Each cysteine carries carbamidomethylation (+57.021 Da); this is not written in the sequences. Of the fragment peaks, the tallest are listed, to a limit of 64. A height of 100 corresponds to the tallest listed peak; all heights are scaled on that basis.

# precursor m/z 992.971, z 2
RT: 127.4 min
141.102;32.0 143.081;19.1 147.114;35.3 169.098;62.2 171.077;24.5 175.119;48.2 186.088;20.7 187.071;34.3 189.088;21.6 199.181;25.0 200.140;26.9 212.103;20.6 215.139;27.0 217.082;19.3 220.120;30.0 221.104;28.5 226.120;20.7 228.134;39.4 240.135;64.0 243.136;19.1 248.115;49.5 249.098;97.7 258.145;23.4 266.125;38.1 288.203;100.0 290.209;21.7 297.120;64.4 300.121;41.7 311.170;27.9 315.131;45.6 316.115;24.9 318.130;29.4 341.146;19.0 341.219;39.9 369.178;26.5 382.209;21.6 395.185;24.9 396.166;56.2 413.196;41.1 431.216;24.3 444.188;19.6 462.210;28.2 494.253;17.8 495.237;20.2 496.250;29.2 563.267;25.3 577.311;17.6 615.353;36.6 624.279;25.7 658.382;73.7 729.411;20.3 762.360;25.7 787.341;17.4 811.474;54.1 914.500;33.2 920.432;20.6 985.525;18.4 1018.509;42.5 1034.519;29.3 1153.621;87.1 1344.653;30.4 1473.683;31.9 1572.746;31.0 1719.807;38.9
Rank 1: QHFVEYFP[Oxidation]AHFYDLR
Confidence: 0.35
Alternative assignments: QHFVEYFPAH[Oxidation]FYDLR 0.30; something unlisted 0.35
Too few site-determining ions to place the modification firmly.
Neutral mass: 1983.927 Da
Identified fragments under the best match: y2 = 288.203, b2-NH3 = 249.098, b3-NH3 = 396.166, b2-H2O = 248.115, y1 = 175.119, b3 = 413.196, y13 = 1719.807, b2 = 266.125, y11 = 1473.683, y12 = 1572.746, y10 = 1344.653, y8 = 1034.519, b5-NH3 = 624.279, b3-H2O = 395.185, y14-NH3^2 = 920.432, b4-NH3 = 495.237, b4-H2O = 494.253, b6-NH3 = 787.341

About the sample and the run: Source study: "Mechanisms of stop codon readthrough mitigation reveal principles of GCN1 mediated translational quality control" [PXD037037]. Organisms in this study: Caenorhabditis elegans and Homo sapiens. The proteins underwent trypsin digestion. Measured on Q Exactive HF (HCD).